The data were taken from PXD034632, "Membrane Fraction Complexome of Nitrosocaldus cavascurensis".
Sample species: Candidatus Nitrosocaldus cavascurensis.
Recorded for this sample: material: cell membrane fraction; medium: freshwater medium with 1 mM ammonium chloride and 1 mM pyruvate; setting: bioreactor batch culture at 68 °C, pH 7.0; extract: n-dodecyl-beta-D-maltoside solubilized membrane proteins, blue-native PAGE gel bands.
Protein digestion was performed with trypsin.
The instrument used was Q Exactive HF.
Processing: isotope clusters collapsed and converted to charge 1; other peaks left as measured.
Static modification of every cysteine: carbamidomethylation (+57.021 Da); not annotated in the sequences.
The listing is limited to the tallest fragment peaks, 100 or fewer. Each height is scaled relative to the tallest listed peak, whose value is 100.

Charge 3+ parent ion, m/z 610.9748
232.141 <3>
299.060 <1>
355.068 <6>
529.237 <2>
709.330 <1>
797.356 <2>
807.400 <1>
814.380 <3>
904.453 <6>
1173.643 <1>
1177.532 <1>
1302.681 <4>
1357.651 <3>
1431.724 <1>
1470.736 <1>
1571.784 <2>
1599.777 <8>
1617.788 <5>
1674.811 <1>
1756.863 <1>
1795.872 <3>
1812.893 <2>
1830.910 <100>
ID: GRGEEERIPGFELEGR
Certainty: near certain, 99%
Elemental formula: C77H123N25O27
Theoretical neutral mass: 1829.9020 Da
Intensity explained: 90%
Backbone bonds with an ion: 10 of 15
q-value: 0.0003
Precursor neutral mass: 1829.903 Da
Stretches of unproven order: G1-R2, G3-E4, G10-E12, G15-R16
Peak annotations: y2 at 232.141, y7 at 807.400, y8 at 904.453, y10 at 1173.643, y11 at 1302.681, y12 at 1431.724, y14 at 1617.788, b5 at 529.237, b7 at 814.380, b12 at 1357.651, b13 at 1470.736, b14 at 1599.777, y15-NH3 at 1756.863, b7-NH3 at 797.356, a14 at 1571.784, precursor at 1830.910